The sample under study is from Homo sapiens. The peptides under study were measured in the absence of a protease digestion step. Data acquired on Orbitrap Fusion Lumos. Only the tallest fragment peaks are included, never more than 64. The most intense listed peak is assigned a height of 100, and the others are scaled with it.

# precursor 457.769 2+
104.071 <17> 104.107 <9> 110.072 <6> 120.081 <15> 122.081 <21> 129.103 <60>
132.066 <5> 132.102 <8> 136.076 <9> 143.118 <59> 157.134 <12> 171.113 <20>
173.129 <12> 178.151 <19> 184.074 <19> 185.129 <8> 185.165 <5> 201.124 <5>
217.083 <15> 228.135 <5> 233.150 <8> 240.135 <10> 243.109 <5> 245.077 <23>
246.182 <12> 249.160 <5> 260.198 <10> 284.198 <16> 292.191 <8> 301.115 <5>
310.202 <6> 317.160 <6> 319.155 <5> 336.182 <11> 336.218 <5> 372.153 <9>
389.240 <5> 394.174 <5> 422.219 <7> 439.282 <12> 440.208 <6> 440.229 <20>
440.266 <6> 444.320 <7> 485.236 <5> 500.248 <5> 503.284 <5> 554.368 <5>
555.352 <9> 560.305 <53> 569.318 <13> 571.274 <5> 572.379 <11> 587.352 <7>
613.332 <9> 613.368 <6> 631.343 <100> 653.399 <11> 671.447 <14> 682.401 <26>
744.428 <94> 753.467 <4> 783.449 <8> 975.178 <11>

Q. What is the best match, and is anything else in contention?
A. GLLAGNEKL - confident, 99%

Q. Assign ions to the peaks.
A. 132.102 (y(1)); 143.118 (a(2)); 157.134 (internal-LA-CO); 171.113 (b(2)); 185.129 (internal-LA); 243.109 (internal-AGN); 260.198 (y(2)); 284.198 (b(3)); 301.115 (internal-GNE); 372.153 (internal-AGNE); 389.240 (y(3)); 503.284 (y(4)); 560.305 (y(5)); 613.332 (y(6)-H2O); 631.343 (y(6)); 744.428 (y(7))

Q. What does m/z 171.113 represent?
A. m/z 171.113 is identified as b(2), representing the first 2 residues (GL), charge 1+.

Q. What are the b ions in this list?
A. b2 and b3.

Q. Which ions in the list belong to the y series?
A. y1, y2, y3, y4, y5, y6 and y7.

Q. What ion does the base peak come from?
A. Peak at m/z 631.343, assigned y(6): the last 6 residues (AGNEKL), charge 1+.